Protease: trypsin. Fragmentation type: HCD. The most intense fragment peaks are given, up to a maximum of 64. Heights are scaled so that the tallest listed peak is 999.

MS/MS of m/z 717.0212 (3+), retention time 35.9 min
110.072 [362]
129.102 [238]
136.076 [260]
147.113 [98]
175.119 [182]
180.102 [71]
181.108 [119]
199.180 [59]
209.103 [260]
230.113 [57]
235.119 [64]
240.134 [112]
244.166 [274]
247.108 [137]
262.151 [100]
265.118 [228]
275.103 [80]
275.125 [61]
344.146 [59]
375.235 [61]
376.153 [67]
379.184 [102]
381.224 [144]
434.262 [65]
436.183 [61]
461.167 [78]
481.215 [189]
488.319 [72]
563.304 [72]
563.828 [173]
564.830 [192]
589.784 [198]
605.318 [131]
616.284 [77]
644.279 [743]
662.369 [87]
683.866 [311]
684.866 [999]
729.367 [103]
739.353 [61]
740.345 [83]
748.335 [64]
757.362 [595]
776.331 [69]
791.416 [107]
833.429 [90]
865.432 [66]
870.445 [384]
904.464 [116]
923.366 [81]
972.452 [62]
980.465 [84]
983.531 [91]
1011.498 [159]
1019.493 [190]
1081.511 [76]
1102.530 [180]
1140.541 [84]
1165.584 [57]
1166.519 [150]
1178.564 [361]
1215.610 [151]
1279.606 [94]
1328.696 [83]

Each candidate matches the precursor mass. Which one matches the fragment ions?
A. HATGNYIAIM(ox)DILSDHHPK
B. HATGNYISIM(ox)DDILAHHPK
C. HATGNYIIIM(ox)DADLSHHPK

The answer is C, HATGNYIIIM(ox)DADLSHHPK. For the b and y ions, the match counts are 9 for A, 8 for B and 16 for C.

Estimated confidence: 0.99
Ion assignments: 644.279 = b6, 757.362 = b7, 870.445 = b8, 110.072 = immonium H, 244.166 = y2, 136.076 = immonium Y, 209.103 = b2, 129.102 = y1-H2O, 1019.493 = y9, 481.215 = b5, 1102.530 = y10-CH4SO, 1215.610 = y11-CH4SO, 1166.519 = y10, 381.224 = y3, 605.318 = y5, 181.108 = a2, 904.464 = y8, 729.367 = a7, 379.184 = b7^2, 147.113 = y1, 1279.606 = y11, 983.531 = b9, 833.429 = y7, 1328.696 = y12-CH4SO, 616.284 = a6, 376.153 = internal-IM(ox)D, 235.119 = internal-HP, 275.125 = internal-HH, 436.183 = internal-TGNY, 739.353 = b7-H2O, 230.113 = internal-ATG